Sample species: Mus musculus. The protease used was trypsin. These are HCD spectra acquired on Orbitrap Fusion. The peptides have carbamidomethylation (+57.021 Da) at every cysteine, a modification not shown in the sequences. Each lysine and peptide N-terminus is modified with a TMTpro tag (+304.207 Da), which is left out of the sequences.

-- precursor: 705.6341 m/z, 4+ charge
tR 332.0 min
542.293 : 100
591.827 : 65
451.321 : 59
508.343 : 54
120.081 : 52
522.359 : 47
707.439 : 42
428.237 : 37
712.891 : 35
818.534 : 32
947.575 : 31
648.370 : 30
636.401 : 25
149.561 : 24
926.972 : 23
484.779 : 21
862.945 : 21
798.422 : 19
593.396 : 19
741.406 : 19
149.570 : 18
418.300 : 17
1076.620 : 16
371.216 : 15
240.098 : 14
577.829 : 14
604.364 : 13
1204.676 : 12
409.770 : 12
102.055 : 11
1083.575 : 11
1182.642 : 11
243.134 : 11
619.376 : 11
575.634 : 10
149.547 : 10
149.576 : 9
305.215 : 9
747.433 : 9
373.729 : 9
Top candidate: LGEHNIDVLEGNEQFINAAK (0.99)
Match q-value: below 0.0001
Protein's organism: Sus scrofa
Residues the ladder does not order: G2-E3, F15-I16
Peak labels: 542.293 = b7^2, 591.827 = b8^2, 451.321 = y1, 120.081 = immonium F, 522.359 = y2, 707.439 = y4, 428.237 = b5^2, 712.891 = b10^2, 648.370 = b9^2, 926.972 = b14^2, 484.779 = b6^2, 862.945 = b13^2, 798.422 = b12^2, 593.396 = y3, 741.406 = b11^2, 418.300 = b1, 371.216 = b4^2, 604.364 = b3, 102.055 = immonium E, 1083.575 = b7, 1182.642 = b8, 243.134 = internal LE, 305.215 = tag ion
Probably mixed in: ISSLLEEQFQQGK, 3+, precursor 705.74. Ions: 508.343 = y2, 636.401 = y3, 818.534 = b5, 947.575 = b6, 1076.620 = b7, 1204.676 = b8